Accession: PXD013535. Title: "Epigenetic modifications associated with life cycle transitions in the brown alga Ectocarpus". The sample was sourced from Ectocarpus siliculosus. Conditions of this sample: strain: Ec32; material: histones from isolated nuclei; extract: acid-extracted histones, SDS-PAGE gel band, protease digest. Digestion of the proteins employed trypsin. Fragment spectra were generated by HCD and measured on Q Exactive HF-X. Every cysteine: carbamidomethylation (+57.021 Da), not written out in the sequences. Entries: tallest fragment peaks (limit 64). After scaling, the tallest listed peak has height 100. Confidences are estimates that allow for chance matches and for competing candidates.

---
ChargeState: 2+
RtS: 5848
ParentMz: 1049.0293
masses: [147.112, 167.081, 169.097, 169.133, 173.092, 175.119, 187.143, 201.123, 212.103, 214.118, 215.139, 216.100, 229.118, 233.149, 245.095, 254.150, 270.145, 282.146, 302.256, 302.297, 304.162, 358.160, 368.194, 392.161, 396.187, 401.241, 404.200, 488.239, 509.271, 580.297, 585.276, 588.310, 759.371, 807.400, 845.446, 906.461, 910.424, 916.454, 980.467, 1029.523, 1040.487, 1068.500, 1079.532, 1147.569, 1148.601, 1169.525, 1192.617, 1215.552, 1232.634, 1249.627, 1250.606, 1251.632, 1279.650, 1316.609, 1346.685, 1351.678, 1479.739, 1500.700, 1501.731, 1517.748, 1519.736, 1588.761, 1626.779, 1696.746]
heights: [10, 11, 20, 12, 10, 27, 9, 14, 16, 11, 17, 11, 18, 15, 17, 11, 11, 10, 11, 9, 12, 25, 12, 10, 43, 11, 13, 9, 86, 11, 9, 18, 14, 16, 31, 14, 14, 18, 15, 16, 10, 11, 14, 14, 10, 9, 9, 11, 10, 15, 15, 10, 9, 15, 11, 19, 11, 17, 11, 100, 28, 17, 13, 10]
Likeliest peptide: [Gln->pyro-Glu]-QAVNLAPNNYIEAQNWLR
Probability correct: 90%
Alternative assignments: none in contention
Calculated monoisotopic mass: 2096.0439 Da
Explained intensity: 35%
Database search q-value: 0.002
Protein's organism: Ectocarpus siliculosus
Neutral mass: 2096.044 Da
Order not fixed by the main ion series: Q1-V3, P7-N9, E12-L17
Marked peaks:
- 175.119: y1
- 254.150: a3
- 282.146: b3
- 368.194: a4
- 396.187: b4
- 509.271: b5
- 759.371: y12^2
- 916.454: y7
- 1068.500: b10
- 1192.617: y9
- 1500.700: y12-17
- 1517.748: y12
- 1588.761: y13